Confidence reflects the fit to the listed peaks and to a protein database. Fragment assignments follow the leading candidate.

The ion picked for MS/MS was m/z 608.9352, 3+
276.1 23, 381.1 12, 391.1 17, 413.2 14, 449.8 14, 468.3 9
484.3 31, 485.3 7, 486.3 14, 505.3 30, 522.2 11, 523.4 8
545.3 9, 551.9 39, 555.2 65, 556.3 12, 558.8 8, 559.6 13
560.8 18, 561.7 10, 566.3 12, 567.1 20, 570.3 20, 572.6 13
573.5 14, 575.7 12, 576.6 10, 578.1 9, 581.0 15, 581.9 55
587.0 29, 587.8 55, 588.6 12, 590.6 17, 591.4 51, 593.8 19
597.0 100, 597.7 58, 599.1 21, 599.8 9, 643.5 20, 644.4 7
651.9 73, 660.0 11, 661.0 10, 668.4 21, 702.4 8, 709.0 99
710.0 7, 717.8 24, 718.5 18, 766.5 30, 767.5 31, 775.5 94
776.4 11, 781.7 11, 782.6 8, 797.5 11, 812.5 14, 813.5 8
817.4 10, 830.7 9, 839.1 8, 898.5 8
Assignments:
413.2,y(3)
484.3,y(4)
555.2,y(5)
668.4,y(6)
797.5,y(7)
898.5,y(8)
449.8,y(8)²⁺
551.9,y(10)²⁺
717.8,y(12)²⁺
391.1,b(3)
505.3,b(4)
276.1,y(2) or b(2)
766.5,b(13)-H2O²⁺ or y(13)-H2O²⁺
775.5,y(13)²⁺ or b(13)²⁺
485.3,y(4)+i
556.3,y(5)+i
First choice: M[Oxidation]QDNW[Dioxidation]GFTELAAHTR (prob. 90%)
Modified residues: oxidation on M1 and dioxidation on W5 | Molecular formula: C77H113N23O27S | Calculated mass: 1823.7897 Da | Explained intensity: 30% | Cleavages seen: 9 of 14 | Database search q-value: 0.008 | Source protein: Bacterioferritin BfrA (bfr, P9WPQ9) | Residues: 31-45 | Residues the ladder does not order: M1-D3, G6-F7, H13-R15

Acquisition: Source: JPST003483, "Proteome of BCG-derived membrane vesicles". Organism(s): Mycobacterium tuberculosis variant bovis BCG. Experimental condition: strain: BCG; material: membrane vesicles; extract: SDS-PAGE in-gel tryptic digest. Protease for the digest: trypsin. Instrument for these spectra: LTQ Orbitrap Velos Pro. Fragment m/z values are accurate only to about 0.5.